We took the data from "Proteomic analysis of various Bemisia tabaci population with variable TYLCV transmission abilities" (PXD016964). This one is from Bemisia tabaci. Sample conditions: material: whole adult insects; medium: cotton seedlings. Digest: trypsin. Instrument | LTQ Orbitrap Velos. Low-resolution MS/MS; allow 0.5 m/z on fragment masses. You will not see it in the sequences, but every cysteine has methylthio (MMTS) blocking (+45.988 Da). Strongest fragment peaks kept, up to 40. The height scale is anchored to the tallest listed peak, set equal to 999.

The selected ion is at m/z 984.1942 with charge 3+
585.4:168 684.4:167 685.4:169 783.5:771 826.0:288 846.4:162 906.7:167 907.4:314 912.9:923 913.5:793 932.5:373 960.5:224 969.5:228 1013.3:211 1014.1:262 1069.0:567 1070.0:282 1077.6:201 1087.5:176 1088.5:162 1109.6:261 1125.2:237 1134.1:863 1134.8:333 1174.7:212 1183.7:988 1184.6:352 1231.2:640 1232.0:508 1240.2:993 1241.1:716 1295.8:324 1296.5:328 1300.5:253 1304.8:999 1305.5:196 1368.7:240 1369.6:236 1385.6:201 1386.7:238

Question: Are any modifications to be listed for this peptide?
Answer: No modification to report.

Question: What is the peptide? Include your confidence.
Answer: TLKEIVIQSEEDHKNVQLLQDTLEK
Assignment confidence: confident
Not ruled out: none close

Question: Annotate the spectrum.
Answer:
mz,ion
585.4,b5
684.4,b6
783.5,y13++
826.0,b14++
846.4,y7
912.9,y23+++
932.5,b16++
1013.3,y17++
1077.6,y18++
1087.5,y9
1109.6,b19++
1125.2,y19-H2O++
1134.1,y19++
1174.7,y20-H2O++
1183.7,y20++
1231.2,b21++
1240.2,y21++
1300.5,y11
1304.8,y22++
1368.7,y23++
1385.6,b12

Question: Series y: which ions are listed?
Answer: y7, y9, y11, y13, y17, y18, y19, y20, y21, y22 and y23.